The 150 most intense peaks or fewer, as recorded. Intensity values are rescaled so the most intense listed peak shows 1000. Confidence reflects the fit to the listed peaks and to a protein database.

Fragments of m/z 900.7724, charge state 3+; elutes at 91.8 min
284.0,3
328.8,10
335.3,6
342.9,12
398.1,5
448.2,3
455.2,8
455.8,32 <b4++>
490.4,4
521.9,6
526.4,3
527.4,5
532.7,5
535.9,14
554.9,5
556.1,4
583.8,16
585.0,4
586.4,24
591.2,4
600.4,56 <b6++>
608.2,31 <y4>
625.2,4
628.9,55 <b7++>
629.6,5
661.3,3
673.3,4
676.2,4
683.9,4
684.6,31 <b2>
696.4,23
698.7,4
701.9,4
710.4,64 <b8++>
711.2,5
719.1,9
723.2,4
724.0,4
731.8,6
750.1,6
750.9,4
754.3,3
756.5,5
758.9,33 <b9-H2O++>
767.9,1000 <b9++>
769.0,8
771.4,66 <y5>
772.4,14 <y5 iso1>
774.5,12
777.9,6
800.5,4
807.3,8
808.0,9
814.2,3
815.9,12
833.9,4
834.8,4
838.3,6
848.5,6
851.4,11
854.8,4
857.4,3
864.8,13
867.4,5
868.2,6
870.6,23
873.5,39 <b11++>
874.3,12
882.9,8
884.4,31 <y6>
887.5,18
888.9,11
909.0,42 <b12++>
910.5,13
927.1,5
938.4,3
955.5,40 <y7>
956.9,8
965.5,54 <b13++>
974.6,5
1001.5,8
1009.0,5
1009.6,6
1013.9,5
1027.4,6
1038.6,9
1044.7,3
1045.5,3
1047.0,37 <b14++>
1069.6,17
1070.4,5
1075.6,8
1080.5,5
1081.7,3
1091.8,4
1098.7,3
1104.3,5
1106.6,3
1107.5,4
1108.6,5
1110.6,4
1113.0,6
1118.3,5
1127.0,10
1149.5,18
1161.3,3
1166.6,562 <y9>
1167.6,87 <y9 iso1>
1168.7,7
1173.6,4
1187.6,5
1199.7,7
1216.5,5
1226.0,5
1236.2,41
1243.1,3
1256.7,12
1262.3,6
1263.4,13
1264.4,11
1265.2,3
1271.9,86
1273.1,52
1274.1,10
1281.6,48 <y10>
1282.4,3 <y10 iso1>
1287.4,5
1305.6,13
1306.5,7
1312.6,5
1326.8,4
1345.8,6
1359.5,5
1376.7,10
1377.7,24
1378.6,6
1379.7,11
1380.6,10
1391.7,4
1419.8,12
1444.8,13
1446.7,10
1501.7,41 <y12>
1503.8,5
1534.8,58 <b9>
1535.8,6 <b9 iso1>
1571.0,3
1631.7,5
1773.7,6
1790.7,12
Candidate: [TMT6plex]-PK[TMT6plex]PEC[Carbamidomethyl]EGYDPNALYC[Carbamidomethyl]IC[Carbamidomethyl]R
Conf.: 0.99
Not ruled out: -
PTMs: a TMT 6/10/11-plex tag on the N-terminus, a TMT 6/10/11-plex tag on K2, carbamidomethylation on C5, carbamidomethylation on C15 and carbamidomethylation on C17; Molecular formula: C111[13C]8H184N28[15N]2O35S3; Error: +1.6 ppm; Taxon: Homo sapiens; Neutral mass: 2699.295 Da; Order not fixed by the main ion series: P1-K2, P3-E4, C5-E6, P10-N11, C15-R18

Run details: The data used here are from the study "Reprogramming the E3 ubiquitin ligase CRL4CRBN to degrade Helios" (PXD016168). The sample was obtained from Homo sapiens. Sample conditions: run type: fraction series; strain: Jurkat; material: cells; health: T-cell acute lymphoblastic leukemia cell line; time: 4 hours; tmt channels: vehicle (DMSO) x3, ALV1 1 µM, ALV2 1 µM; fraction: 8. Enzyme used for proteolysis: trypsin. Instrument: Orbitrap Fusion Lumos; fragmentation: CID. Expect fragment mass errors of up to 0.5 m/z.